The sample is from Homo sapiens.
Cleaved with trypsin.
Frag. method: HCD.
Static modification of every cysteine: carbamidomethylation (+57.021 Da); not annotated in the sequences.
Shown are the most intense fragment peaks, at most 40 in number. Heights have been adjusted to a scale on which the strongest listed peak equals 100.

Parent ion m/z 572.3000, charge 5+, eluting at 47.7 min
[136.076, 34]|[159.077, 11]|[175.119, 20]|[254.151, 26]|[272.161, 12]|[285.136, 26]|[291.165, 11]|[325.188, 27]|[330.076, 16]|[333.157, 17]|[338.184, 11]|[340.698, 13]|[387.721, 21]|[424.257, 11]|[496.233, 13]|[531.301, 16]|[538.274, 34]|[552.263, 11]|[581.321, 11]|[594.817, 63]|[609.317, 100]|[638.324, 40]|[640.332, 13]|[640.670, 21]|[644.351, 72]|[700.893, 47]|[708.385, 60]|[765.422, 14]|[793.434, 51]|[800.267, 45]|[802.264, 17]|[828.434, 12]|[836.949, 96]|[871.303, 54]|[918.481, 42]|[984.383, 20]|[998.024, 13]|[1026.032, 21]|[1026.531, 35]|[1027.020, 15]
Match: FHPNLVVGGTYSGQIVLWDNRSNKR [90%]
PTMs: none | Formula: C128H197N39O36 | Monoisotopic mass: 2856.4783 Da | Share of listed intensity explained: 68% | Protein's organism: Homo sapiens
Assignments:
[136.076, 34] imm(Y)|[159.077, 11] int GT|[175.119, 20] y1+|[254.151, 26] ?|[272.161, 12] ?|[285.136, 26] b2+|[291.165, 11] ?|[325.188, 27] int PNL|[330.076, 16] ?|[333.157, 17] ?|[338.184, 11] ?|[340.698, 13] ?|[387.721, 21] y6++|[424.257, 11] int PNLV|[496.233, 13] b4+|[531.301, 16] ?|[538.274, 34] y8++|[552.263, 11] ?|[581.321, 11] a5+|[594.817, 63] y9++|[609.317, 100] b5+|[638.324, 40] ?|[640.332, 13] ?|[640.670, 21] ?|[644.351, 72] y10++|[700.893, 47] y11++|[708.385, 60] b6+|[765.422, 14] ?|[793.434, 51] y13++|[800.267, 45] ?|[802.264, 17] ?|[828.434, 12] y14-NH3++|[836.949, 96] y14++|[871.303, 54] ?|[918.481, 42] y15++|[984.383, 20] ?|[998.024, 13] ?|[1026.032, 21] y18++|[1026.531, 35] y18++ M+1|[1027.020, 15] ?